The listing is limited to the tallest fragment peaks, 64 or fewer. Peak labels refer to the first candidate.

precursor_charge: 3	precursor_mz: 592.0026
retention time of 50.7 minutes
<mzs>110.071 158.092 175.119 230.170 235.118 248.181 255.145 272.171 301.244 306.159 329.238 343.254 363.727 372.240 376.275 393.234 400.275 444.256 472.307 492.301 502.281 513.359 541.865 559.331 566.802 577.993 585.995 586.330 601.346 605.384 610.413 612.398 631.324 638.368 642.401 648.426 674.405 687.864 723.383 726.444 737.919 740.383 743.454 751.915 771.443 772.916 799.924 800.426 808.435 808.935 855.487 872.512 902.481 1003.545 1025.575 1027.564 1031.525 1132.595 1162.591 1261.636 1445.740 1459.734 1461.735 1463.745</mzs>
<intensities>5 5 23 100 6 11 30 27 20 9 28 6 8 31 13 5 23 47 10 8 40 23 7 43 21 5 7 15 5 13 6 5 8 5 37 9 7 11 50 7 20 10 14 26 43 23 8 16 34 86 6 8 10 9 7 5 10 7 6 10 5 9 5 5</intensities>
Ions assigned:
mz,ion
158.092,y1-NH3
175.119,y1
230.170,cleaved tag
255.145,y2-NH3
272.171,y2
301.244,a1
329.238,b1
363.727,y4-NH3++
372.240,y4++
400.275,b2
472.307,internal NK[+229.1629]
502.281,y6++
513.359,b3
566.802,y7++
585.995,precursor-H2O+++
586.330,precursor-NH3+++
601.346,internal ENK[+229.1629]
612.398,y3-NH3
631.324,y8++
642.401,b4
687.864,y9++
723.383,y10++
726.444,y4-NH3
751.915,b9++
771.443,b5
855.487,y5-NH3
872.512,y5
902.481,b6
1003.545,y6
1031.525,b7
1132.595,y7
1261.636,y8
Ranking: {"[+229.1629]-VALEEMENK[+229.1629]PR": "99%"}
Modified residues: a TMT 6/10/11-plex tag on the N-terminus and a TMT 6/10/11-plex tag on K9 | Theoretical neutral mass: 1772.9860 Da | Order not fixed by the main ion series: N8-K9

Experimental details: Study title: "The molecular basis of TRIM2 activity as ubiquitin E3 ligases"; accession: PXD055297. Organisms in this study: Homo sapiens and Mus musculus. Recorded for this sample: method: TMT isobaric labelling, high pH reversed-phase fractionation, nanoLC-MS/MS DDA; fraction: fraction 11. Enzymatic digestion was performed using trypsin. Fragmentation = HCD.